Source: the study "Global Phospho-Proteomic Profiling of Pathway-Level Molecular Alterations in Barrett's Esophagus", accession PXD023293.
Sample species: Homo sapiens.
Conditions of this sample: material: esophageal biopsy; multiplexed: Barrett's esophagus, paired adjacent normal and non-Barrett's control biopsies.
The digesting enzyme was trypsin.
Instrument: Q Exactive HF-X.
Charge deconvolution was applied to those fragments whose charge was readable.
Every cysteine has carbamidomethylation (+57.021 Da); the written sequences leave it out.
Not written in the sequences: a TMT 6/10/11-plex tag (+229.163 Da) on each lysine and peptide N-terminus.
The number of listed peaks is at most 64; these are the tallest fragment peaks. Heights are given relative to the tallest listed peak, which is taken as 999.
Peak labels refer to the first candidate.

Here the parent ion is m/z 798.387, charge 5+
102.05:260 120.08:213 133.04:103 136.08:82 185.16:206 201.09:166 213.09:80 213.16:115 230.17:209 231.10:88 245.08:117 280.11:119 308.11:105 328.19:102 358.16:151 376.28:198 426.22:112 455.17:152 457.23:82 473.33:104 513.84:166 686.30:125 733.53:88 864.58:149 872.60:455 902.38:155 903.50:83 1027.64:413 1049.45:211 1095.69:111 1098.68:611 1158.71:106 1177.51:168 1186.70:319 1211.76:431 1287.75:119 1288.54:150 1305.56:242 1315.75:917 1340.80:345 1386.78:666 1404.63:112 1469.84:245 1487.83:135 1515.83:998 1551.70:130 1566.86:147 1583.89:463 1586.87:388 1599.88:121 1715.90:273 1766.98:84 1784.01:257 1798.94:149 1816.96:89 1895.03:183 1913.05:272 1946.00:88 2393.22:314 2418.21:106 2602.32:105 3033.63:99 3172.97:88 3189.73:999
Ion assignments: [(426.22, "y3 +HNR"), (686.30, "y5 +ME"), (902.38, "y7 +TD"), (1049.45, "y8 +F"), (1177.51, "y9 +Q"), (1305.56, "y10 +Q"), (1404.63, "y11 +V"), (1551.70, "y12 +F"), (872.60, "b4"), (513.84, "b6++ +PG"), (1186.70, "b7 +C"), (1315.75, "b8 +E"), (1386.78, "b9 +A"), (1515.83, "b10 +E"), (1586.87, "b11 +A"), (1715.90, "b12 +E"), (1816.96, "b13 +T"), (1946.00, "b14 +E"), (1288.54, "y10-NH3"), (1798.94, "b13-H2O"), (1158.71, "a7"), (1287.75, "a8"), (1487.83, "a10"), (201.09, "int EA"), (213.09, "int ET-H2O"), (231.10, "int ET"), (280.11, "int CF-CO"), (308.11, "int CF"), (455.17, "int CFF"), (102.05, "imm E"), (120.08, "imm F"), (133.04, "imm C(cam)"), (230.17, "cleaved tag")]
Best hit: AKLTPGCEAEAETEAICFFVQQFTDMEHNR 0.99
Modified residues: only the fixed ones; Molecular formula: C167[13C]8H269N43[15N]2O55S3; Monoisotopic mass: 3986.9007 Da; Intensity explained: 53%; Backbone bonds with an ion: 18 of 29; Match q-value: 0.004; Protein match: Fatty acid synthase (FASN, P49327); Residues: 2353-2382; Taxon: Homo sapiens; Residues the ladder does not order: A1-T4, P5-G6, A15-F18, T24-D25, M26-E27, H28-R30